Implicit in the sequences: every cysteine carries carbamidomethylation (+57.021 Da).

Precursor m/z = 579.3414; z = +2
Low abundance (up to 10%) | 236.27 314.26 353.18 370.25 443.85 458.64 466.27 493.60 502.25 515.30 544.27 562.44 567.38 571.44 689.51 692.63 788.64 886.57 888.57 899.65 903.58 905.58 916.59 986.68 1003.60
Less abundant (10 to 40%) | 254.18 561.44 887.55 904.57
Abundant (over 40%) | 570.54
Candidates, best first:
- QIQVGR(+10)PDVK(+8) [99%]
Modified residues: a heavy SILAC label on R6 and a heavy SILAC label on K10
Formula: C37[13C]12H86N10[15N]6O15
Explained intensity: 81%
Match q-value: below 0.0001
Protein match: ATP-dependent zinc metalloprotease FtsH (ftsH, A0A0H3KEJ6)
Location: 329-338
Species: Staphylococcus aureus
Precursor neutral mass: 1156.668 Da
Fragment assignments: y2 = 254.18 | y4 = 466.27 | b9++ = 502.25 | precursor-H2O++ = 570.54 | y6 = 689.51 | y7 = 788.64 | b8-H2O = 886.57 | b8-NH3 = 887.55 | b8-NH3 isotope = 888.57 | b8 = 904.57 | b8 isotope = 905.58 | y8 = 916.59 | b9 = 1003.60

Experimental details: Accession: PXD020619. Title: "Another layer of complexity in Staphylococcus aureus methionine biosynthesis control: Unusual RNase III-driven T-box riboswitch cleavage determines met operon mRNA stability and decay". Derived from Staphylococcus aureus subsp. aureus str. Newman. Sample details: strain: Newman; material: cells; medium: chemically defined medium without methionine; treatment: methionine addition after methionine deprivation; dose: 10 mM methionine. Proteolysis: trypsin. Fragments were measured at unit resolution, so match them within 0.5 m/z.